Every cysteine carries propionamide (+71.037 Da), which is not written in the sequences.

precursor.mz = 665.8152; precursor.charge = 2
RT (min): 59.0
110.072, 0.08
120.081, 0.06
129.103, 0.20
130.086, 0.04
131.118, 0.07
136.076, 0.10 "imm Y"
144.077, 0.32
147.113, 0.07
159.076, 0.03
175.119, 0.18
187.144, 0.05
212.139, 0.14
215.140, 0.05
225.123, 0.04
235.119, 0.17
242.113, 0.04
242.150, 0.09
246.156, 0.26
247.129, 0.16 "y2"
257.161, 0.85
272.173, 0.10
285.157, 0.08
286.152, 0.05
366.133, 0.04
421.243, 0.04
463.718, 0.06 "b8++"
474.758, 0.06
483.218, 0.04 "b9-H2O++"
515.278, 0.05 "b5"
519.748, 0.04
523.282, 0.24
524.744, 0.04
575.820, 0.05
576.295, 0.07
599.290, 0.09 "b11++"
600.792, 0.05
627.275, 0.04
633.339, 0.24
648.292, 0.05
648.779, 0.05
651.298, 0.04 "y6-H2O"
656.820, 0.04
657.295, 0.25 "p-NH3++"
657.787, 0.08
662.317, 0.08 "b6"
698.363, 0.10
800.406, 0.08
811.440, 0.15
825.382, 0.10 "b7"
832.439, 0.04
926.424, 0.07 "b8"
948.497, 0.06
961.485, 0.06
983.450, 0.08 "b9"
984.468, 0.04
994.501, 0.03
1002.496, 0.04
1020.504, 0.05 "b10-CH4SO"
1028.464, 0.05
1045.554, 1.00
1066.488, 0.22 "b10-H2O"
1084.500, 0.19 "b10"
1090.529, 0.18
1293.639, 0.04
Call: KGTDIM(+15.99)YTGTLD (high)
Modified residues: oxidation on M6 | Error: +2.7 ppm | Share of listed intensity explained: 21% | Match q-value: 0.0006 | Protein: ADP/ATP translocase 2 (SLC25A5, P05141) | Precursor neutral mass: 1329.616 Da | Residues the ladder does not order: K1-I5

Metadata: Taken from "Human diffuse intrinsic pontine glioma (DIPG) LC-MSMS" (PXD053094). Sample origin: Homo sapiens. Experimental condition: material: anti-Flag immunoprecipitate from whole-cell lysate; extract: Flag affinity pull-down, SDS-PAGE gel bands. Enzymatic digestion was performed using trypsin. Run on Q Exactive HF, fragmented with HCD.